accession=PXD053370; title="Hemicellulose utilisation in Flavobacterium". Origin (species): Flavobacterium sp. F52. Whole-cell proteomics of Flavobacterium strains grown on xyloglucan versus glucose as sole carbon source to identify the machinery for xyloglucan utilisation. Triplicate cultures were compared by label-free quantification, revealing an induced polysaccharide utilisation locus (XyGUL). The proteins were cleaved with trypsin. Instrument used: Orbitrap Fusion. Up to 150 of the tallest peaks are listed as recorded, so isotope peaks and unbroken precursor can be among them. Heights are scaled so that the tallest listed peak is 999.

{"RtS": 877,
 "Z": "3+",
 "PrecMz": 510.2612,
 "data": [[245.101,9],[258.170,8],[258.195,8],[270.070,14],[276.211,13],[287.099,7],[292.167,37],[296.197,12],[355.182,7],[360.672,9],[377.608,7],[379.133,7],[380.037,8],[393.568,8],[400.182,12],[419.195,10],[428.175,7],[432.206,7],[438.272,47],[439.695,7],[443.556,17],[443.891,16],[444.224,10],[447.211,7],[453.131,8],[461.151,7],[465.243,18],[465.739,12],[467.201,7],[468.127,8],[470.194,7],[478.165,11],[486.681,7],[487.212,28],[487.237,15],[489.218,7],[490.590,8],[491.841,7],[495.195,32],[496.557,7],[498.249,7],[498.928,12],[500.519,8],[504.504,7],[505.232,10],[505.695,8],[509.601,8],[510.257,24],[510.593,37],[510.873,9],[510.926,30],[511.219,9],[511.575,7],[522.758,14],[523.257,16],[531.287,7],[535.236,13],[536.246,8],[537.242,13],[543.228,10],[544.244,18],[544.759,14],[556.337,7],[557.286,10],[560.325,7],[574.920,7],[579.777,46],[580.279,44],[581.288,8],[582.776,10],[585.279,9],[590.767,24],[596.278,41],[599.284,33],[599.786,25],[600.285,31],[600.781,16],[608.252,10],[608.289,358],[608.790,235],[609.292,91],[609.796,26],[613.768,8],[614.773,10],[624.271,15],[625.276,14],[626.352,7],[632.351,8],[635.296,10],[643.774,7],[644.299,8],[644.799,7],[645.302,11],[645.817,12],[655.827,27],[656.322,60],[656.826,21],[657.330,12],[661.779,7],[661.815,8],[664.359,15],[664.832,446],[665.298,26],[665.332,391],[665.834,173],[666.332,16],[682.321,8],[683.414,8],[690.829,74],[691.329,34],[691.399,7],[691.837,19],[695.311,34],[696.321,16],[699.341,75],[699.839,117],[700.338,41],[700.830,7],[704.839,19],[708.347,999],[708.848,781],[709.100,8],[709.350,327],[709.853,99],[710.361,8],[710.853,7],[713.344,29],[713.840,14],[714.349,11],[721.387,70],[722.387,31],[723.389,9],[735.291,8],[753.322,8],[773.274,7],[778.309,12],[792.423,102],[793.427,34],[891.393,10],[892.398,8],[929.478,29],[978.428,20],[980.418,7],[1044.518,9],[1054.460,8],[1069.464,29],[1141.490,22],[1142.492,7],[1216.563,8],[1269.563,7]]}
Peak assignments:
287.099,internal GND
292.167,internal YK
296.197,b3-H2O
360.672,b7-NH3++
400.182,internal IGND
438.272,y3
443.556,y12+++
443.891,y12+++ iso1
444.224,y12+++ iso2
465.243,y8++
522.758,y9++
523.257,y9++ iso1
579.777,y10++
580.279,y10++ iso1
599.284,y11-H2O++
599.786,y11-H2O++ iso1
600.285,y11-H2O++ iso2
608.289,y11++
608.790,y11++ iso1
609.292,y11++ iso2
609.796,y11++ iso3
655.827,y12-H2O++
656.322,y12-NH3++
656.826,y12-NH3++ iso1
657.330,y12-NH3++ iso2
664.359,y5
664.832,y12++
665.332,y12++ iso1
665.834,y12++ iso2
666.332,y12++ iso3
699.341,y13-H2O++
699.839,y13-NH3++
700.338,y13-NH3++ iso1
708.347,y13++
708.848,y13++ iso1
709.350,y13++ iso2
709.853,y13++ iso3
721.387,y6
722.387,y6 iso1
723.389,y6 iso2
792.423,y7
793.427,y7 iso1
929.478,y8
1044.518,y9
Candidate: ISIGNDHAGPEYKK
Reliability: almost certain, 99%
Mods: none | Molecular formula: C67H105N19O22 | Calculated mass: 1527.7682 Da | Bond coverage: 10 of 13 | Precursor neutral mass: 1527.762 Da | Residues whose order the peaks leave open: P10-E11, Y12-K14